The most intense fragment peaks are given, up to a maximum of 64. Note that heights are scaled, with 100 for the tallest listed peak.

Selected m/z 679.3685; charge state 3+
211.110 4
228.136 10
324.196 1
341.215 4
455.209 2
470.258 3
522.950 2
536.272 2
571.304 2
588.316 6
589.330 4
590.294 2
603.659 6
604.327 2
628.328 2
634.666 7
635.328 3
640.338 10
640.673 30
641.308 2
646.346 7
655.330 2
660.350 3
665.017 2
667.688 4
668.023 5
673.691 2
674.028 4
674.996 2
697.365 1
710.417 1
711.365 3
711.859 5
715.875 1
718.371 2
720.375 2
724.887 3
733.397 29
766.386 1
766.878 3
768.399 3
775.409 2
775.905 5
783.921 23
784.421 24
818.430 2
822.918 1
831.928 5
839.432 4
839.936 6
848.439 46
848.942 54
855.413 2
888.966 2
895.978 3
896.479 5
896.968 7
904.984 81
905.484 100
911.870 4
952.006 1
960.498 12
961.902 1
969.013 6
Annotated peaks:
- 211.110: b2-NH3+
- 228.136: b2+
- 324.196: b3-NH3+
- 341.215: b3+
- 470.258: b4+
- 571.304: b5+
- 589.330: y5+
- 603.659: y15+++
- 628.328: y10++
- 646.346: y16+++
- 673.691: parent-NH3+++
- 674.028: parent-NH3+++ iso1
- 715.875: b12-NH3++
- 718.371: y6+
- 724.887: y12-NH3++
- 733.397: y12++
- 775.409: y13-NH3++
- 783.921: y13++
- 784.421: y13++ iso1
- 839.432: y14-H2O++
- 839.936: y14-NH3++
- 848.439: y14++
- 848.942: y14++ iso1
- 895.978: y15-H2O++
- 896.479: y15-NH3++
- 904.984: y15++
- 905.484: y15++ iso1
- 960.498: y16-NH3++
- 969.013: y16++
Peptide candidates:
1. VQIETPIRPFHESNLQK, probability 0.99
Modifications: none; Molecular formula: C91H146N26O27; Error: -0.7 ppm; Matched intensity: 77%; Bonds covered: 8 of 16; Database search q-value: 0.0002; Precursor neutral mass: 2035.084 Da; Order not fixed by the main ion series: P6-I7, R8-H11, S13-K17

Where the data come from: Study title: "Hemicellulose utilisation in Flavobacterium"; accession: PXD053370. Sample source (organism): Flavobacterium sp. F52. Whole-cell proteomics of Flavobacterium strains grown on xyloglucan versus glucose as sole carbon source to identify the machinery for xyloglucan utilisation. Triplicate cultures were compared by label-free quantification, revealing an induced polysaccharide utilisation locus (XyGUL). Sample conditions: strain: DSM2064 (UW101); material: whole cells; medium: minimal A medium with xyloglucan. Digestion protease: trypsin. Data were collected on Orbitrap Fusion.